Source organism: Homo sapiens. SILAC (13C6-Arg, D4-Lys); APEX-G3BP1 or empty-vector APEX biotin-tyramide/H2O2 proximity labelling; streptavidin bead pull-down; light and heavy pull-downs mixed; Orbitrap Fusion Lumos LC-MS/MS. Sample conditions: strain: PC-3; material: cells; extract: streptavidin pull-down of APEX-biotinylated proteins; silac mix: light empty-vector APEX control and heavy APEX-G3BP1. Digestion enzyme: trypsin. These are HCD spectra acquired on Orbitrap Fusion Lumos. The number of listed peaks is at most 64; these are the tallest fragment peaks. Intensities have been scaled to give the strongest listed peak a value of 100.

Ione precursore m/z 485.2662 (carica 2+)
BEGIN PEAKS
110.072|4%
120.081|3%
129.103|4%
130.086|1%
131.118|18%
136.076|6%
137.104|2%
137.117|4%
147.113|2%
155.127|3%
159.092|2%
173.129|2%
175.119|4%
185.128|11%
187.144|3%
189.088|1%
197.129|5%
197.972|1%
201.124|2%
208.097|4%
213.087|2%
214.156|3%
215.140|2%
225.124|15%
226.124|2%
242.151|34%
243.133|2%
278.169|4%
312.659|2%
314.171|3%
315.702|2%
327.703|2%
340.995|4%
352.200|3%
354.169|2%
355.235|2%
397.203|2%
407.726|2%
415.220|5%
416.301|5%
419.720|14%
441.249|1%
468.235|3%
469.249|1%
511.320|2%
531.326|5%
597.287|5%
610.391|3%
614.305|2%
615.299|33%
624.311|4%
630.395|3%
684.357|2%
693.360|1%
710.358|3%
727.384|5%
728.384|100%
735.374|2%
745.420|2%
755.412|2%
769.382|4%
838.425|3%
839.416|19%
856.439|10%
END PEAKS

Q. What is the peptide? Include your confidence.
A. LQLEATER[Label:13C(6)15N(4)]
Match probability: 99%
Other candidates: none in contention

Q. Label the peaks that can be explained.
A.
185.13,y1 +R[Label:13C(6)15N(4)]
314.17,y2 +E
415.22,y3 +T
615.30,y5 +EA
728.38,y6 +L
856.44,y7 +Q
242.15,b2 +LQ
355.24,b3 +L
597.29,y5-H2O
838.43,y7-H2O
839.42,y7-NH3
419.72,y7-H2O++
225.12,b2-NH3
214.16,a2
215.14,LE-CO internal
243.13,LE internal

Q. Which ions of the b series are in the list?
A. b2 and b3.

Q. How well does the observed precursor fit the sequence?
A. Theory gives m/z 485.2656; the error is then +1.3 ppm.

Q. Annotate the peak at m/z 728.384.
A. Assignment for m/z 728.384: y6, i.e. the last 6 residues (LEATER), charge 1+.

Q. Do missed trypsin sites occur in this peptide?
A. It has none.